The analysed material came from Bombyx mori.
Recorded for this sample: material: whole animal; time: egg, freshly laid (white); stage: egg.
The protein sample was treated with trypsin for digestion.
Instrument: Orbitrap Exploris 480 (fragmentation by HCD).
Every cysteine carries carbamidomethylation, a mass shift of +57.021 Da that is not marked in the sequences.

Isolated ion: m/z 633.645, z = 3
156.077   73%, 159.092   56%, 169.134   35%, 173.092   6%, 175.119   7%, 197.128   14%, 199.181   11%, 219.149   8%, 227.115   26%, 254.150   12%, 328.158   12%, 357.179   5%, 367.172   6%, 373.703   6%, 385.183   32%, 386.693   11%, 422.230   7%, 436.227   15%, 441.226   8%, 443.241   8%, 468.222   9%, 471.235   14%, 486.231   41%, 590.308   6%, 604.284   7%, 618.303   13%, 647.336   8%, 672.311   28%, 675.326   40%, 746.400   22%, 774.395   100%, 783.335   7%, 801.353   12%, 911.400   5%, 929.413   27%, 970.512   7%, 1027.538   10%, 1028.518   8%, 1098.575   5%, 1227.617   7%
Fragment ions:
* 156.077 = y1 +H
* 227.115 = y2 +A
* 328.158 = y3 +T
* 385.183 = y4 +G
* 486.231 = y5 +T
* 672.311 = y6 +W
* 801.353 = y7 +E
* 929.413 = y9 +GA
* 471.235 = b4
* 618.303 = b5 +F
* 675.326 = b6 +G
* 774.395 = b7 +V
* 436.227 = b8++ +P
* 970.512 = b9 +V
* 1027.538 = b10 +G
* 1098.575 = b11 +A
* 1227.617 = b12 +E
* 367.172 = y4-H2O
* 468.222 = y5-H2O
* 911.400 = y9-H2O
* 443.241 = a4
* 590.308 = a5
* 746.400 = a7
* 169.134 = VP-CO internal
* 173.092 = TA internal
* 197.128 = VP internal
* 254.150 = GVP internal
* 357.179 = VGAE internal
* 441.226 = HFGV internal
* 159.092 = imm. W
Candidates:
  VAYHFGVPVGAEWTGTAH: secure
Modifications: none | Precursor neutral mass: 1897.913 Da | Termini: one end was not made by the enzyme | Stretches of unproven order: V1-H4